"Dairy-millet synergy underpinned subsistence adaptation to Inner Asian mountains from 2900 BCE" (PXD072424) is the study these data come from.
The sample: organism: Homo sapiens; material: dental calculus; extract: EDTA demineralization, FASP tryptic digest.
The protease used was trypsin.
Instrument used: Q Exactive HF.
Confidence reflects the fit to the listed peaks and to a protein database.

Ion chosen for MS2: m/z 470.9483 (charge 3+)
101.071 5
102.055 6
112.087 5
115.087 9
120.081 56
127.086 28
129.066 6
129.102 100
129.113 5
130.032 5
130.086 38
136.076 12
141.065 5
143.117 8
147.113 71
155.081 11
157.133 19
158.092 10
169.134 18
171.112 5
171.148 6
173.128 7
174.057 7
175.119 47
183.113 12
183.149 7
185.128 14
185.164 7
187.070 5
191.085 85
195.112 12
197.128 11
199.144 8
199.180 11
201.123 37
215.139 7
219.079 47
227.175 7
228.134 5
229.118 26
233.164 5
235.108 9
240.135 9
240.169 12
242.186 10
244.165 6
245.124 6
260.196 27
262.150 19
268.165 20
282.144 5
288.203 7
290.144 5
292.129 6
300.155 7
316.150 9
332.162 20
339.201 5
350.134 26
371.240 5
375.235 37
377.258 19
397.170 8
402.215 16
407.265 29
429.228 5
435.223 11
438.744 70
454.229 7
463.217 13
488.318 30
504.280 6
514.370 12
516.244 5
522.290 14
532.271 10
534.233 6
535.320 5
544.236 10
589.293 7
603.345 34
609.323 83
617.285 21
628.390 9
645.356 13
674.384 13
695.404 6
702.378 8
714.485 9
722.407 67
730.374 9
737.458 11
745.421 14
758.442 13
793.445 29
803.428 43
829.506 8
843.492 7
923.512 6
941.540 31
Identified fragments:
  175.119 y1 +R
  262.150 y2 +S
  375.235 y3 +L
  488.318 y4 +L
  603.345 y5 +D
  674.384 y6 +A
  745.421 y7 +A
  941.540 y9 +PV
  535.320 y10^2 +K
  229.118 b2 +LD
  737.458 b7
  923.512 b9 +AD
  158.092 y1-17
  245.124 y2-17
  201.123 a2
  112.087 R-17 immonium
  129.113 R immonium
ID: LDIKPVAADLLSR
Confidence: 99%
Chemical formula: C63H111N17O19
Calculated mass: 1409.8242 Da
Error: -0.8 ppm
Backbone bonds with an ion: 10 of 12
Neutral mass: 1409.823 Da
Residues the ladder does not order: L1-D2, P5-V6